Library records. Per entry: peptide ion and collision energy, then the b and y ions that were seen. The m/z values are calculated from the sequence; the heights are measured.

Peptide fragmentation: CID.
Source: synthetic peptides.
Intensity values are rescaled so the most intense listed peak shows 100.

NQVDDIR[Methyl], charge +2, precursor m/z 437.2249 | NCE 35
189.135 5.0 (y1)
243.109 48.0 (b2)
302.219 8.0 (y2)
342.177 19.0 (b3)
380.203 5.0 (y6^2)
417.246 5.0 (y3)
457.204 1.0 (b4)
532.273 41.0 (y4)
572.231 3.0 (b5)
631.341 100.0 (y5)

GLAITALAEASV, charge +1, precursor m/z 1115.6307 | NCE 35
527.319 4.0 (b6)
589.319 1.0 (y6)
640.403 11.0 (b7)
660.356 2.0 (y7)
711.440 18.0 (b8)
761.404 2.0 (y8)
840.483 37.0 (b9)
874.488 2.0 (y9)
911.520 92.0 (b10)
998.552 100.0 (b11)

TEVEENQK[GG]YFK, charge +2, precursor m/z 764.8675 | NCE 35
231.098 23.0 (b2)
294.181 24.0 (y2)
330.166 16.0 (b3)
414.224 1.0 (y5^2)
457.245 49.0 (y3)
459.209 14.0 (b4)
471.246 2.0 (y6^2)
535.767 5.0 (y7^2)
536.749 3.0 (b8^2)
588.251 10.0 (b5)
600.288 17.0 (y8^2)
618.281 1.0 (b9^2)
649.822 100.0 (y9^2)
691.815 2.0 (b10^2)
699.382 40.0 (y4)
702.294 6.0 (b6)
714.344 4.0 (y10^2)
827.441 24.0 (y5)
830.353 10.0 (b7)
941.484 65.0 (y6)
1070.526 66.0 (y7)
1072.491 29.0 (b8)
1199.569 65.0 (y8)
1235.554 18.0 (b9)
1298.638 23.0 (y9)
1382.622 20.0 (b10)

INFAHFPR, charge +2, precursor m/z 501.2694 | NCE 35
175.119 6.0 (y1)
228.134 40.0 (b2)
272.172 39.0 (y2)
278.653 19.0 (y4^2)
314.172 5.0 (y5^2)
375.203 34.0 (b3)
387.706 88.0 (y6^2)
419.240 73.0 (y3)
444.727 100.0 (y7^2)
446.240 13.0 (b4)
556.299 89.0 (y4)
583.299 35.0 (b5)
627.336 66.0 (y5)
730.367 35.0 (b6)
774.405 84.0 (y6)
827.420 3.0 (b7)
888.448 10.0 (y7)

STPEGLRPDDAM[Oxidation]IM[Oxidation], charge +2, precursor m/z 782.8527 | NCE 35
279.137 3.0 (y2)
426.173 1.0 (y3)
497.210 2.0 (y4)
612.237 2.0 (y5)
643.788 3.0 (b12^2)
688.813 100.0 (y12^2)
700.330 13.0 (b13^2)
739.337 2.0 (y13^2)
741.389 23.0 (b7)
824.316 19.0 (y7)
953.469 2.0 (b9)
980.418 6.0 (y8)
1068.496 3.0 (b10)
1139.533 3.0 (b11)
1150.523 3.0 (y10)
1286.568 7.0 (b12)
1376.618 2.0 (y12)
1399.652 5.0 (b13)

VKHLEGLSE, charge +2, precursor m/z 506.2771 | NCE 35
148.060 7.0 (y1)
228.171 18.0 (b2)
235.092 71.0 (y2)
239.660 2.0 (b4^2)
304.182 1.0 (b5^2)
348.177 5.0 (y3)
365.230 6.0 (b3)
389.235 13.0 (b7^2)
392.695 2.0 (y7^2)
405.198 14.0 (y4)
432.751 96.0 (b8^2)
456.743 32.0 (y8^2)
478.314 48.0 (b4)
534.241 26.0 (y5)
607.356 53.0 (b5)
647.325 14.0 (y6)
664.378 9.0 (b6)
777.462 100.0 (b7)
784.384 68.0 (y7)
864.494 35.0 (b8)
912.479 7.0 (y8)

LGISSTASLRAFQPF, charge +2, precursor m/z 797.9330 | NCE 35
263.139 35.0 (y2)
371.229 1.0 (b4)
391.198 5.0 (y3)
538.266 2.0 (y4)
559.309 2.0 (b6)
602.838 3.0 (b12^2)
609.303 3.0 (y5)
612.822 1.0 (y11^2)
630.346 3.0 (b7)
656.338 2.0 (y12^2)
666.867 24.0 (b13^2)
712.880 2.0 (y13^2)
715.394 50.0 (b14^2)
717.378 5.0 (b8)
741.391 5.0 (y14^2)
765.404 15.0 (y6)
830.462 3.0 (b9)
878.488 6.0 (y7)
965.520 12.0 (y8)
986.563 11.0 (b10)
1036.557 6.0 (y9)
1057.600 10.0 (b11)
1137.605 4.0 (y10)
1204.668 30.0 (b12)
1224.637 3.0 (y11)
1311.669 2.0 (y12)
1332.727 100.0 (b13)

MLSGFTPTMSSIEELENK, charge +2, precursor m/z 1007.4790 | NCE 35
390.198 3.0 (y3)
503.282 4.0 (y4)
536.254 4.0 (b5)
632.325 5.0 (y5)
637.301 10.0 (b6)
689.332 6.0 (y12^2)
739.856 6.0 (y13^2)
761.368 9.0 (y6)
835.402 1.0 (b8)
841.901 2.0 (y15^2)
874.452 3.0 (y7)
885.417 18.0 (y16^2)
961.484 8.0 (y8)
966.442 5.0 (b9)
1048.516 18.0 (y9)
1053.474 1.0 (b10)
1179.556 6.0 (y10)
1253.590 2.0 (b12)
1280.604 3.0 (y11)
1377.657 100.0 (y12)
1382.633 2.0 (b13)
1478.704 30.0 (y13)
1511.676 2.0 (b14)
1624.760 2.0 (b15)
1625.773 5.0 (y14)
1682.794 2.0 (y15)
1753.802 2.0 (b16)
1769.826 2.0 (y16)

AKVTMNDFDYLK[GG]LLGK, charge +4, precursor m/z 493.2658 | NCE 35
147.113 1.0 (y1)
159.113 1.0 (y3^2)
200.139 12.0 (b2)
200.631 3.0 (b4^2)
204.134 21.0 (y2)
215.655 18.0 (y4^2)
266.152 10.0 (b5^2)
299.208 6.0 (b3)
317.218 25.0 (y3)
323.173 19.0 (b6^2)
336.724 22.0 (y5^2)
355.210 4.0 (y8^3)
380.687 20.0 (b7^2)
393.266 9.0 (y6^2)
400.255 16.0 (b4)
404.233 81.0 (y9^3)
430.302 33.0 (y4)
442.575 9.0 (y10^3)
454.221 8.0 (b8^2)
474.797 30.0 (y7^2)
480.589 56.0 (y11^3)
511.734 6.0 (b9^2)
514.254 14.0 (b12^3)
524.269 11.0 (y12^3)
531.296 23.0 (b5)
532.311 67.0 (y8^2)
551.948 9.0 (b13^3)
557.952 7.0 (y13^3)
589.643 5.0 (b14^3)
590.975 18.0 (y14^3)
593.266 7.0 (b10^2)
605.845 90.0 (y9^2)
608.650 4.0 (b15^3)
633.673 13.0 (y15^3)
645.339 4.0 (b6)
649.808 5.0 (b11^2)
663.359 100.0 (y10^2)
672.440 12.0 (y5)
720.380 66.0 (y11^2)
760.366 7.0 (b7)
770.877 18.0 (b12^2)
785.524 4.0 (y6)
785.900 4.0 (y12^2)
827.419 24.0 (b13^2)
836.424 2.0 (y13^2)
1022.461 1.0 (b9)

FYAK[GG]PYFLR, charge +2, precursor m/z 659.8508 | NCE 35
288.203 3.0 (y2)
311.139 10.0 (b2)
382.176 8.0 (b3)
435.271 4.0 (y3)
442.719 1.0 (b6^2)
469.266 9.0 (y6^2)
504.785 37.0 (y7^2)
572.795 1.0 (b8^2)
586.317 12.0 (y8^2)
598.335 4.0 (y4)
624.314 56.0 (b4)
695.388 100.0 (y5)
884.430 2.0 (b6)
937.525 14.0 (y6)
1008.562 20.0 (y7)
1031.499 2.0 (b7)
1144.583 3.0 (b8)
1171.626 1.0 (y8)

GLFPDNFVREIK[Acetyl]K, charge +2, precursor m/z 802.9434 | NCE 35
317.218 11.0 (y2)
318.181 3.0 (b3)
430.302 3.0 (y3)
530.261 1.0 (b5)
538.317 24.0 (y8^2)
559.345 2.0 (y4)
588.296 1.0 (b10^2)
595.830 2.0 (y9^2)
644.304 100.0 (b6)
715.446 12.0 (y5)
717.891 43.0 (y11^2)
729.891 6.0 (b12^2)
774.433 5.0 (y12^2)
791.372 1.0 (b7)
814.515 5.0 (y6)
890.441 1.0 (b8)
961.583 4.0 (y7)
1046.542 4.0 (b9)
1075.626 17.0 (y8)
1175.584 7.0 (b10)
1190.653 4.0 (y9)
1287.706 28.0 (y10)
1288.668 35.0 (b11)
1458.774 12.0 (b12)

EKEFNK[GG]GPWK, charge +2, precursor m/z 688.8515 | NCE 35
258.145 8.0 (b2)
333.192 11.0 (y2)
387.187 29.0 (b3)
430.245 27.0 (y3)
474.233 1.0 (b7^2)
487.266 100.0 (y4)
522.759 3.0 (b8^2)
534.256 9.0 (b4)
560.283 5.0 (y8^2)
615.799 18.0 (b9^2)
624.330 70.0 (y9^2)
648.299 7.0 (b5)
729.404 48.0 (y5)
843.447 64.0 (y6)
890.437 16.0 (b6)
947.458 11.0 (b7)
990.516 81.0 (y7)
1044.511 3.0 (b8)
1119.558 95.0 (y8)
1230.590 27.0 (b9)

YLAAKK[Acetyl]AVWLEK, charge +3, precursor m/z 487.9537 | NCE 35
277.155 12.0 (b2)
348.192 1.0 (b3)
394.737 2.0 (b7^2)
444.271 2.0 (b8^2)
522.316 2.0 (y8^2)
557.835 3.0 (y9^2)
575.319 3.0 (y4)
593.853 100.0 (b10^2)
649.895 9.0 (y11^2)
674.387 6.0 (y5)